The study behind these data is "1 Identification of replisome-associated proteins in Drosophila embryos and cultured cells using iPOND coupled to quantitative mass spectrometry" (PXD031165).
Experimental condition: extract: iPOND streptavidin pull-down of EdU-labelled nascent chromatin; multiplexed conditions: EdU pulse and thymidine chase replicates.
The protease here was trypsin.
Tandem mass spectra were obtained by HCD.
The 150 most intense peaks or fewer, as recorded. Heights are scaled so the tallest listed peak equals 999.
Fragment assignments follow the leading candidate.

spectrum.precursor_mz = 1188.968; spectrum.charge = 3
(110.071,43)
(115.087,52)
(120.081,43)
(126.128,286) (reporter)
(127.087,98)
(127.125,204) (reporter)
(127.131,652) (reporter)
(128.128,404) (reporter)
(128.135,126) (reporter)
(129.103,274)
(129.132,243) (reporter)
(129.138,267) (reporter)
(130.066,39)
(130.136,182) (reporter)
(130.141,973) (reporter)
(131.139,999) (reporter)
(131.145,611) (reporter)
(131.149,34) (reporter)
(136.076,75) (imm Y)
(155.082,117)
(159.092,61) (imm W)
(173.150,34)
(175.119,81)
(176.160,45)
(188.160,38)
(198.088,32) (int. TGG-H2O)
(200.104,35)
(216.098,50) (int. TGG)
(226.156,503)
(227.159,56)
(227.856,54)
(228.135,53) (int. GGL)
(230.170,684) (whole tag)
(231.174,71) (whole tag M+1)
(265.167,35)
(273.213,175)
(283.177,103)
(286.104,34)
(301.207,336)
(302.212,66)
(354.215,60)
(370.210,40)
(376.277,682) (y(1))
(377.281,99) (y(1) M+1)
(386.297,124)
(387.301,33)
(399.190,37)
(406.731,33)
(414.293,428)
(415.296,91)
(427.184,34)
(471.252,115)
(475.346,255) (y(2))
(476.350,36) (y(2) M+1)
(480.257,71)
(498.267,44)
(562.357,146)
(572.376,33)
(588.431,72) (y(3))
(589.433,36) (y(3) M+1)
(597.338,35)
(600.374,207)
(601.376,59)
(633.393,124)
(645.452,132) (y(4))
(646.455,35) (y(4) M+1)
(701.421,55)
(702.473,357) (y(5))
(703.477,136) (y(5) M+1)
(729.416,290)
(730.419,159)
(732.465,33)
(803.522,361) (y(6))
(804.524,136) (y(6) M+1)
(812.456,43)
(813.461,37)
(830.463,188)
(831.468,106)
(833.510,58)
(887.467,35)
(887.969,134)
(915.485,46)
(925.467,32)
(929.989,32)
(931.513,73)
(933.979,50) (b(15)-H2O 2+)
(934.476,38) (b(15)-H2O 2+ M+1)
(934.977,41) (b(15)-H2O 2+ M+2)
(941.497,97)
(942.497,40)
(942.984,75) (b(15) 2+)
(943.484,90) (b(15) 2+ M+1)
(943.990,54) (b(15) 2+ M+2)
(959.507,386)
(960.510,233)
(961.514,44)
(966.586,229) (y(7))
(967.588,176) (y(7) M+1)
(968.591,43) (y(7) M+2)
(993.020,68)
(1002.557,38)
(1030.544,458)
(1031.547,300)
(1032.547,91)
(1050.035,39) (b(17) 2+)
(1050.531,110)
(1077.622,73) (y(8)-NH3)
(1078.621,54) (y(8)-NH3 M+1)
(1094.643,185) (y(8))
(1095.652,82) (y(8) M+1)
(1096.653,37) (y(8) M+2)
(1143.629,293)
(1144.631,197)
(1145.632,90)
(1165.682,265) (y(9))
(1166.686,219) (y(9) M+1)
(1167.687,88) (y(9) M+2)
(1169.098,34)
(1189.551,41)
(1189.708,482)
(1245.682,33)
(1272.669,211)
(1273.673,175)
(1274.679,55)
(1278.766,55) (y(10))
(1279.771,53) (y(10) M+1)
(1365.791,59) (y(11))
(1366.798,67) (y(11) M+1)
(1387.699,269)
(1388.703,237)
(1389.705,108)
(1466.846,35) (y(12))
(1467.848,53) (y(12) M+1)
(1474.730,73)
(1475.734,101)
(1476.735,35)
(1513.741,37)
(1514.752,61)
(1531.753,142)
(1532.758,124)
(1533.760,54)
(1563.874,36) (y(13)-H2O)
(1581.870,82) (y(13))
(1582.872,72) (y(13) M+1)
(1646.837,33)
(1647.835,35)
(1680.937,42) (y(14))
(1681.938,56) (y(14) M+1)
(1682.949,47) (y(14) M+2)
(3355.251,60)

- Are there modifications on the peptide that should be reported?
  Affirmative: a TMT 6/10/11-plex tag on K14 and a TMT 6/10/11-plex tag on K29.

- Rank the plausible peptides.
  AIWETEALEDSGPK[TMT6plex]QVDTSIAQYTGGLVK[TMT6plex] 0.99

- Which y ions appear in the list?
  y1, y2, y3, y4, y5, y6, y7, y8, y9, y10, y11, y12, y13 and y14.